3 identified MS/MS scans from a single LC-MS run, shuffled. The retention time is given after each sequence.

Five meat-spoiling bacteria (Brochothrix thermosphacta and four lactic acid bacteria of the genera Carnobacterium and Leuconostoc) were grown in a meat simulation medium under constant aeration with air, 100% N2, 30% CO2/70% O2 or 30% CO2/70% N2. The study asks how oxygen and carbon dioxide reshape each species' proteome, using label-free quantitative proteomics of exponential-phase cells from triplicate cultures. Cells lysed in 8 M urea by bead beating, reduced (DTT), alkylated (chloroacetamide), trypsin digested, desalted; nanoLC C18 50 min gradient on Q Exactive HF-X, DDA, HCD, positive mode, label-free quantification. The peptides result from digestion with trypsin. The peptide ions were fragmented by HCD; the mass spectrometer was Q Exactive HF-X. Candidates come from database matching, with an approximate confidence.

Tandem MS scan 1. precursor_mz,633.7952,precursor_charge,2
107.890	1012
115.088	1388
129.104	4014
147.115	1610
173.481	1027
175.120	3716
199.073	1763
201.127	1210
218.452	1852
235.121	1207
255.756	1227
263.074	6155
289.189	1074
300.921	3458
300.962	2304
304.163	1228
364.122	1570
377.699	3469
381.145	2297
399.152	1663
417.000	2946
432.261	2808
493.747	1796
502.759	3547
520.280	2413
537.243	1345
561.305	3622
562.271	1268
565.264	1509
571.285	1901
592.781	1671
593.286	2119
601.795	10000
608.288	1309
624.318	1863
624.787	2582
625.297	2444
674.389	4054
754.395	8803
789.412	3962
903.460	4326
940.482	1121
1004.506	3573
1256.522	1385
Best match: M(ox)DTNDIEKER
How sure: firm, 99%
Fragment assignments:
107.890	1012 <unknown>
115.088	1388 <unknown>
129.104	4014 <unknown>
147.115	1610 <unknown>
173.481	1027 <unknown>
175.120	3716 <y1>
199.073	1763 <b2-CH4SO>
201.127	1210 <unknown>
218.452	1852 <unknown>
235.121	1207 <unknown>
255.756	1227 <unknown>
263.074	6155 <b2>
289.189	1074 <unknown>
300.921	3458 <unknown>
300.962	2304 <unknown>
304.163	1228 <y2>
364.122	1570 <b3>
377.699	3469 <unknown>
381.145	2297 <unknown>
399.152	1663 <unknown>
417.000	2946 <unknown>
432.261	2808 <y3>
493.747	1796 <y8-H2O^2>
502.759	3547 <y8^2>
520.280	2413 <unknown>
537.243	1345 <unknown>
561.305	3622 <y4>
562.271	1268 <unknown>
565.264	1509 <unknown>
571.285	1901 <unknown>
592.781	1671 <unknown>
593.286	2119 <unknown>
601.795	10000 <precursor-CH4SO^2>
608.288	1309 <unknown>
624.318	1863 <unknown>
624.787	2582 <precursor-H2O^2>
625.297	2444 <unknown>
674.389	4054 <y5>
754.395	8803 <unknown>
789.412	3962 <y6>
903.460	4326 <y7>
940.482	1121 <unknown>
1004.506	3573 <y8>
1256.522	1385 <unknown>
tR = 24.6 min

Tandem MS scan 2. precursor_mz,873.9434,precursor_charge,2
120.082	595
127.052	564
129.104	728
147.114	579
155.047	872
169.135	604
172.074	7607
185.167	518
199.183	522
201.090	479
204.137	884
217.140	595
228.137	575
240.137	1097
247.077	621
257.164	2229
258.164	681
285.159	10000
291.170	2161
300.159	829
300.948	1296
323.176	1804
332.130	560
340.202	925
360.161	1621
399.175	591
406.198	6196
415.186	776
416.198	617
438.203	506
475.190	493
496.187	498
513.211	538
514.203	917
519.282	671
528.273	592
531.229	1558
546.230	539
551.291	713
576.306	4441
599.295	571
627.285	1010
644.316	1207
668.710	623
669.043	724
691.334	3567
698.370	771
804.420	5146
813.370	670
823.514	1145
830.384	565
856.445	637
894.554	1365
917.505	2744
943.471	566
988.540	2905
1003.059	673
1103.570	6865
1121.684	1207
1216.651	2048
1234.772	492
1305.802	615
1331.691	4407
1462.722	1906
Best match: GNLMDIDAIIDGLN(deam)SGK
How sure: firm, 99%
Fragment assignments:
120.082	595 <unknown>
127.052	564 <unknown>
129.104	728 <y1-H2O>
147.114	579 <y1>
155.047	872 <b2-NH3>
169.135	604 <unknown>
172.074	7607 <b2>
185.167	518 <unknown>
199.183	522 <unknown>
201.090	479 <unknown>
204.137	884 <y2>
217.140	595 <unknown>
228.137	575 <NL internal>
240.137	1097 <unknown>
247.077	621 <MD internal>
257.164	2229 <a3>
258.164	681 <unknown>
285.159	10000 <b3>
291.170	2161 <y3>
300.159	829 <IDA internal>
300.948	1296 <unknown>
323.176	1804 <unknown>
332.130	560 <unknown>
340.202	925 <unknown>
360.161	1621 <LMD internal>
399.175	591 <b4-NH3>
406.198	6196 <y4>
415.186	776 <DIDA internal>
416.198	617 <b4>
438.203	506 <unknown>
475.190	493 <MDID internal>
496.187	498 <unknown>
513.211	538 <unknown>
514.203	917 <b5-NH3>
519.282	671 <y5>
528.273	592 <unknown>
531.229	1558 <b5>
546.230	539 <unknown>
551.291	713 <unknown>
576.306	4441 <y6>
599.295	571 <unknown>
627.285	1010 <b6-NH3>
644.316	1207 <b6>
668.710	623 <unknown>
669.043	724 <unknown>
691.334	3567 <y7>
698.370	771 <unknown>
804.420	5146 <y8>
813.370	670 <unknown>
823.514	1145 <unknown>
830.384	565 <b8>
856.445	637 <unknown>
894.554	1365 <unknown>
917.505	2744 <y9>
943.471	566 <b9>
988.540	2905 <y10>
1003.059	673 <unknown>
1103.570	6865 <y11>
1121.684	1207 <unknown>
1216.651	2048 <y12>
1234.772	492 <unknown>
1305.802	615 <unknown>
1331.691	4407 <y13>
1462.722	1906 <y14>
tR = 63.4 min

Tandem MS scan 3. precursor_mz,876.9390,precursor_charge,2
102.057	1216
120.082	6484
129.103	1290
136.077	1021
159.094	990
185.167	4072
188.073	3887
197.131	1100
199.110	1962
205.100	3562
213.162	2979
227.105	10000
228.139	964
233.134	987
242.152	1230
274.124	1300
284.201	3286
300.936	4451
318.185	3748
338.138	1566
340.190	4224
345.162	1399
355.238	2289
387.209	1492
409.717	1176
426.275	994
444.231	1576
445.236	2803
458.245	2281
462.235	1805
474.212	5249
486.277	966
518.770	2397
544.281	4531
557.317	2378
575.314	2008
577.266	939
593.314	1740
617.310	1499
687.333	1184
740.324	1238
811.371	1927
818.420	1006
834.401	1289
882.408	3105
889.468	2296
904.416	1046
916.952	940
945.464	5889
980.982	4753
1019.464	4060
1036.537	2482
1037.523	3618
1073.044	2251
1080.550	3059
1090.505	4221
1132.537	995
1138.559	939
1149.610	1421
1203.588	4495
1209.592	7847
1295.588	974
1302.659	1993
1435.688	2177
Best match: KLDTNDFFVEPEIW
How sure: firm, 99%
Fragment assignments:
102.057	1216 <imm. E>
120.082	6484 <imm. F>
129.103	1290 <unknown>
136.077	1021 <unknown>
159.094	990 <imm. W>
185.167	4072 <unknown>
188.073	3887 <unknown>
197.131	1100 <unknown>
199.110	1962 <unknown>
205.100	3562 <y1>
213.162	2979 <unknown>
227.105	10000 <unknown>
228.139	964 <unknown>
233.134	987 <unknown>
242.152	1230 <unknown>
274.124	1300 <unknown>
284.201	3286 <unknown>
300.936	4451 <unknown>
318.185	3748 <y2>
338.138	1566 <unknown>
340.190	4224 <b3-NH3>
345.162	1399 <unknown>
355.238	2289 <unknown>
387.209	1492 <unknown>
409.717	1176 <unknown>
426.275	994 <unknown>
444.231	1576 <unknown>
445.236	2803 <unknown>
458.245	2281 <unknown>
462.235	1805 <unknown>
474.212	5249 <unknown>
486.277	966 <unknown>
518.770	2397 <unknown>
544.281	4531 <y4>
557.317	2378 <unknown>
575.314	2008 <unknown>
577.266	939 <unknown>
593.314	1740 <unknown>
617.310	1499 <unknown>
687.333	1184 <b6>
740.324	1238 <unknown>
811.371	1927 <unknown>
818.420	1006 <unknown>
834.401	1289 <b7>
882.408	3105 <unknown>
889.468	2296 <unknown>
904.416	1046 <unknown>
916.952	940 <unknown>
945.464	5889 <unknown>
980.982	4753 <unknown>
1019.464	4060 <unknown>
1036.537	2482 <unknown>
1037.523	3618 <unknown>
1073.044	2251 <unknown>
1080.550	3059 <b9>
1090.505	4221 <unknown>
1132.537	995 <unknown>
1138.559	939 <unknown>
1149.610	1421 <unknown>
1203.588	4495 <unknown>
1209.592	7847 <b10>
1295.588	974 <y10>
1302.659	1993 <unknown>
1435.688	2177 <b12>
tR = 62.7 min